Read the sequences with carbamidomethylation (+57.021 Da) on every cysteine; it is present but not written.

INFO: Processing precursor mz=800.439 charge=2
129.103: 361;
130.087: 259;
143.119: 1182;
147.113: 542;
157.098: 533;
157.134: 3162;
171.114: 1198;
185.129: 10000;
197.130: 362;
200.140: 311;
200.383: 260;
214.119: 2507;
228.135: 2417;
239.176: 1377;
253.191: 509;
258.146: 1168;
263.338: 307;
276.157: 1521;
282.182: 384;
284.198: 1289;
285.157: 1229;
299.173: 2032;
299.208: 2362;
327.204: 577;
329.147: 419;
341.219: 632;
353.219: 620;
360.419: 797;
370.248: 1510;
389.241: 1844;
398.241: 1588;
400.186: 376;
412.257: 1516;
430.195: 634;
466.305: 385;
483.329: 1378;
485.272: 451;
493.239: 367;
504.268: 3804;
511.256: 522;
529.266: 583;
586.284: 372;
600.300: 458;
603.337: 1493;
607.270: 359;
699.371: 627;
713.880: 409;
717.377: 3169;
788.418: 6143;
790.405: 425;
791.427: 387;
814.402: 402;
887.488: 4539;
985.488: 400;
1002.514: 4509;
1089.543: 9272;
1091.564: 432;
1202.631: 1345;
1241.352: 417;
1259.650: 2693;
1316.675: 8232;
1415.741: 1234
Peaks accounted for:
mz,ion
147.11,y1 +K
276.16,y2 +E
389.24,y3 +L
504.27,y4 +D
603.34,y5 +V
717.38,y6 +N
788.42,y7 +A
887.49,y8 +V
1002.51,y9 +D
1089.54,y10 +S
1202.63,y11 +L
1259.65,y12 +G
1316.68,y13 +G
1415.74,y14 +V
185.13,b2 +LA
284.20,b3 +V
341.22,b4 +G
398.24,b5 +G
129.10,y1-H2O
130.09,y1-NH3
258.15,y2-H2O
699.37,y6-H2O
985.49,y9-NH3
157.13,a2
370.25,a5
791.43,p-H2O^2
143.12,internal-AV-CO
157.10,internal-VG
171.11,internal-AV
214.12,internal-NV
228.14,internal-AVG
285.16,internal-VAN
327.20,internal-VGGL
329.15,internal-NVD
400.19,internal-DVAN
Rank 1: LAVGGLSDVANVDLEK
Estimated confidence: 99%
Calculated monoisotopic mass: 1598.8516 Da
Bond coverage: 14 of 15
Protein: Protein pkiA (pkiA, Q23921)
Order not shown by the fragments: L1-A2

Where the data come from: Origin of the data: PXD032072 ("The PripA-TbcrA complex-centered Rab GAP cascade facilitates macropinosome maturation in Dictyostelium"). Source organism: Dictyostelium discoideum. The study identifies the PripA-TbcrA complex acting as a Rab GAP cascade during macropinosome maturation in Dictyostelium. Proteins bound to PripA-GFP were pulled down with anti-GFP beads, separated by SDS-PAGE, and each lane was cut into three slices for LC-MS/MS. Proteolysis was carried out with trypsin. Instrument: Q Exactive, HCD.